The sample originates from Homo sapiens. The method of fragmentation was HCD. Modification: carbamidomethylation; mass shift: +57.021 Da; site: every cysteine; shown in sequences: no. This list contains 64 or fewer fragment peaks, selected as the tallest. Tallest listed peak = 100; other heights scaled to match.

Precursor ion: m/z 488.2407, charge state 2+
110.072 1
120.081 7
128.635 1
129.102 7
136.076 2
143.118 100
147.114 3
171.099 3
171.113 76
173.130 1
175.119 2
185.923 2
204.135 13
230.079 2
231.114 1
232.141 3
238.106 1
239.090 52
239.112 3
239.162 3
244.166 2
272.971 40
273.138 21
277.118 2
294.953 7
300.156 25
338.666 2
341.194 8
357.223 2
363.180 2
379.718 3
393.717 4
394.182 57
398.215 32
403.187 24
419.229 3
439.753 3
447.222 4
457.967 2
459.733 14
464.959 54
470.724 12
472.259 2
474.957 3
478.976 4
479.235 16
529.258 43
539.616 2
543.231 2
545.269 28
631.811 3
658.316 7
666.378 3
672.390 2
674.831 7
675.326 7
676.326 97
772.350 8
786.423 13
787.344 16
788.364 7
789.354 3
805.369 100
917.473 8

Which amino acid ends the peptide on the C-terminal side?
The residue is lysine (K).

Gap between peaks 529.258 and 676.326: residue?
That is a gap of 147.068, so it matches phenylalanine (F) (residue mass 147.068).

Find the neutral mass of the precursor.
974.467 Da, i.e. (m/z − 1.00728) × 2.

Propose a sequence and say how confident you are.
GLEFMGHGK
Match confidence: 99%

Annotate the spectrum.
110.072 (imm(H)); 120.081 (imm(F)); 129.102 (y1-H2O); 143.118 (a2); 147.114 (y1); 171.113 (b2); 204.135 (y2); 277.118 (internal EF); 300.156 (b3); 338.666 (y6++); 341.194 (y3); 394.182 (y7-H2O++); 398.215 (y4); 403.187 (y7++); 419.229 (a4); 447.222 (b4); 459.733 (y8++); 479.235 (parent-H2O++); 529.258 (y5); 676.326 (y6); 772.350 (b7); 805.369 (y7)

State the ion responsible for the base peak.
The signal at m/z 143.118 corresponds to a2, namely the first 2 residues (GL), charge 1+, minus CO.

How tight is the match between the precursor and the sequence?
Error in ppm: +2.5 (calculated m/z 488.2395).